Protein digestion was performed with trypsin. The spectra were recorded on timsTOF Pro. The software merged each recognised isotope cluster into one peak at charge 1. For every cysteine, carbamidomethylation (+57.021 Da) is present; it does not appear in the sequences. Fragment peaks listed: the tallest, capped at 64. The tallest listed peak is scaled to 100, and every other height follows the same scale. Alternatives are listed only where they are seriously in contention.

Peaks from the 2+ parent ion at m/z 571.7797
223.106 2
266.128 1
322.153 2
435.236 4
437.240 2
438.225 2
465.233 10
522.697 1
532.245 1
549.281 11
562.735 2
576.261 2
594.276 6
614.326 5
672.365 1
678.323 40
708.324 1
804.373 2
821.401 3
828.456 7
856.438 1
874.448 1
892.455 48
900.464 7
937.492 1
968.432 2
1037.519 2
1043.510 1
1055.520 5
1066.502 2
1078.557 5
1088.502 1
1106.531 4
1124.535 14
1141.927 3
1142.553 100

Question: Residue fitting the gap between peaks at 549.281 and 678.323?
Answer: The gap is 129.042, which matches glutamate (E), residue mass 129.043.

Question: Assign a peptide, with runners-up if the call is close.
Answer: SYK[hydroxyisobutyryl]ENIM[Oxidation]R (probable)

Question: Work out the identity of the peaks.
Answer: a2 at 223.106, y2 at 322.153, y3 at 435.236, a3 at 437.240, b3 at 465.233, y4 at 549.281, b4-18 at 576.261, b4 at 594.276, y5-64 at 614.326, y5 at 678.323, b5 at 708.324, b6-17 at 804.373, b6 at 821.401, y6-64 at 828.456, y6-18 at 874.448, y6 at 892.455, b7 at 968.432, y7 at 1055.520, prec at 1142.553

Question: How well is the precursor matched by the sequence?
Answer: Theoretical m/z = 571.7792, thus error = +1.0 ppm.

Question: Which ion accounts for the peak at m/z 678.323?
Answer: m/z 678.323 is assigned as y5, that is, the last 5 residues (ENIMR), charge 1+.

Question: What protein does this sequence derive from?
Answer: UDP-glucuronosyltransferase 1A7 (Ugt1a7, Q6ZQM8), residues 433 to 440 (not unique: other genes encoding it, 9).